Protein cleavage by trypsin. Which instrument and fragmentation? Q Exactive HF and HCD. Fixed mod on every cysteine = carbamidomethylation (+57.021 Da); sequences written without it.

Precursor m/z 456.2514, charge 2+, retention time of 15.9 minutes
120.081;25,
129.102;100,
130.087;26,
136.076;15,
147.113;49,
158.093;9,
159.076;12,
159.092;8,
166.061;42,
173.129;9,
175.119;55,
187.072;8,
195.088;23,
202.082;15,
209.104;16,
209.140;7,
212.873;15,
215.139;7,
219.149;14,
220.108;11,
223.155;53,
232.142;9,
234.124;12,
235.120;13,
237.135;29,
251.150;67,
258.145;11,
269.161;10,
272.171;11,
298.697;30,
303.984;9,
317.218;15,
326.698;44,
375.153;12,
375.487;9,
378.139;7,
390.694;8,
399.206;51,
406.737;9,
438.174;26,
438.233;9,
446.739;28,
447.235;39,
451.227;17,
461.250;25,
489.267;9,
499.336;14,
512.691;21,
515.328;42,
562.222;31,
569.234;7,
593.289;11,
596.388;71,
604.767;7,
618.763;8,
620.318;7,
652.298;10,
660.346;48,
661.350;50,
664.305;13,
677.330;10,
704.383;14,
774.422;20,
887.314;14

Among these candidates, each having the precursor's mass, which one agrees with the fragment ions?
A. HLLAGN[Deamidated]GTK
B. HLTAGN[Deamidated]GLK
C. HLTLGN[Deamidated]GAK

Option B. Matched ions (b and y): 4 for A, 6 for B and 4 for C.

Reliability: highly likely, 95%
Matched peaks:
- y1-H2O, 129.102
- y1-NH3, 130.087
- y1, 147.113
- a2, 223.155
- b2, 251.150
- y3, 317.218
- y5, 489.267
- b7, 652.298
- y7, 661.350